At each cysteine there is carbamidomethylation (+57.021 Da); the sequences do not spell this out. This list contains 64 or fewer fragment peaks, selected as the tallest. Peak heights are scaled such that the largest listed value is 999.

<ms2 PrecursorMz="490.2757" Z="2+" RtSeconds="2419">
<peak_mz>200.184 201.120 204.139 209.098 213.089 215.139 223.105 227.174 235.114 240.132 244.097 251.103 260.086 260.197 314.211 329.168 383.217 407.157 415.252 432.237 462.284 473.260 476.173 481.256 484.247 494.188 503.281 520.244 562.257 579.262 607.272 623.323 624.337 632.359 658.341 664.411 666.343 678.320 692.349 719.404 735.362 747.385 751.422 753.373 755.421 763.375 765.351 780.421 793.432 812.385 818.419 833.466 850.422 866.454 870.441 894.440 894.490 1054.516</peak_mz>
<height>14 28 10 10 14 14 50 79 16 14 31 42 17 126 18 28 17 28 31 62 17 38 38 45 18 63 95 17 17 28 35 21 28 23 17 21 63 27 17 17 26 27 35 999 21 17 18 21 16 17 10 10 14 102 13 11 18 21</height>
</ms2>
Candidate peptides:
- IISYAGDIK	0.99
Modified residues: none
Formula: C45H74N10O14
Theoretical neutral mass: 978.5386 Da
Intensity explained: 63%
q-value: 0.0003
Neutral mass: 978.537 Da
Order not shown by the fragments: G6-D7, I8-K9
Peaks accounted for: y7 (753.373) | y2 (260.197) | y8 (866.454) | y5 (503.281) | b2 (227.174) | y6 (666.343) | y4 (432.237) | internal SY-CO (223.105) | internal SY (251.103) | internal YAGD (407.157) | y7-H2O (735.362) | b3 (314.211)

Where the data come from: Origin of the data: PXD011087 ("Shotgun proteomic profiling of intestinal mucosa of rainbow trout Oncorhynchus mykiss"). Organism of origin: Oncorhynchus mykiss. The proteins were cleaved with trypsin. Instrument | TripleTOF 5600.